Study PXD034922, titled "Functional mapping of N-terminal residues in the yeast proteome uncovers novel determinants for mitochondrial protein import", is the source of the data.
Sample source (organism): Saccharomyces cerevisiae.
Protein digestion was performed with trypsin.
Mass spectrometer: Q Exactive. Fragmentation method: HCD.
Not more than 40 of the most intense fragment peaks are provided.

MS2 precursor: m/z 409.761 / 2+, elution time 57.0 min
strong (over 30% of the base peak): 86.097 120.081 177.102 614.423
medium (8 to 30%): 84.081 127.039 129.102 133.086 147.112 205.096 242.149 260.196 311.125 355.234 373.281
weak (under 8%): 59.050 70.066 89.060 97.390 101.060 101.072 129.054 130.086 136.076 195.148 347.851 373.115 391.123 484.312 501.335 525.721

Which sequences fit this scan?
GFLQLLK
P(correct): 0.99

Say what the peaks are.
mz,ion
84.081,K-NH3 immonium
86.097,L/I immonium
101.072,Q immonium
120.081,F immonium
129.102,y1-H2O
130.086,y1-NH3
147.112,y1
177.102,a2
205.096,b2
242.149,LQ internal
260.196,y2
355.234,LQL internal
373.281,y3
484.312,y4-NH3
501.335,y4
614.423,y5

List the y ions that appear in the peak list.
y1, y2, y3, y4 and y5.